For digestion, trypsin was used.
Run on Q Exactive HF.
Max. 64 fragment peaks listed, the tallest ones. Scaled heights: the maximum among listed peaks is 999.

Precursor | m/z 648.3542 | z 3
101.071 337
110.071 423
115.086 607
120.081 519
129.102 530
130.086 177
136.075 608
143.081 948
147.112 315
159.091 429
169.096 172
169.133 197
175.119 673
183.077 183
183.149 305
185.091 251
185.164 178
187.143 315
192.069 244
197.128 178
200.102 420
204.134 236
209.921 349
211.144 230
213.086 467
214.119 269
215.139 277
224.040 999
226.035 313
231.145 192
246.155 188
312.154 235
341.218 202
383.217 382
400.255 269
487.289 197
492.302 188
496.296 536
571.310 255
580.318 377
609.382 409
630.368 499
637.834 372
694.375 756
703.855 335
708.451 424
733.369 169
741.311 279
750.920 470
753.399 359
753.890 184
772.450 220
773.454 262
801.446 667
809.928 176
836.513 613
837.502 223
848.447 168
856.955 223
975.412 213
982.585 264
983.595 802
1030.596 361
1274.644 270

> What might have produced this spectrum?
AAAQTLLDEGHQVILHAR
P(correct): 99%

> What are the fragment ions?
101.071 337 immonium Q
110.071 423 immonium H
115.086 607 a2
120.081 519 none
129.102 530 none
130.086 177 none
136.075 608 none
143.081 948 b2
147.112 315 none
159.091 429 none
169.096 172 none
169.133 197 none
175.119 673 y1
183.077 183 none
183.149 305 none
185.091 251 none
185.164 178 none
187.143 315 internal-TL-CO
192.069 244 none
197.128 178 internal-TL-H2O
200.102 420 internal-AQ
204.134 236 none
209.921 349 none
211.144 230 none
213.086 467 none
214.119 269 b3
215.139 277 internal-TL
224.040 999 none
226.035 313 none
231.145 192 none
246.155 188 y2
312.154 235 none
341.218 202 internal-QVI
383.217 382 y3
400.255 269 none
487.289 197 y8²⁺
492.302 188 none
496.296 536 y4
571.310 255 y10-H2O²⁺
580.318 377 y10²⁺
609.382 409 y5
630.368 499 none
637.834 372 y11²⁺
694.375 756 y12²⁺
703.855 335 none
708.451 424 y6
733.369 169 none
741.311 279 none
750.920 470 y13²⁺
753.399 359 none
753.890 184 none
772.450 220 none
773.454 262 none
801.446 667 y14²⁺
809.928 176 none
836.513 613 y7
837.502 223 none
848.447 168 none
856.955 223 y15-NH3²⁺
975.412 213 none
982.585 264 none
983.595 802 none
1030.596 361 y9
1274.644 270 y11

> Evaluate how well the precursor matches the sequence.
Since the calculated m/z is 648.3534, the error works out to +1.2 ppm.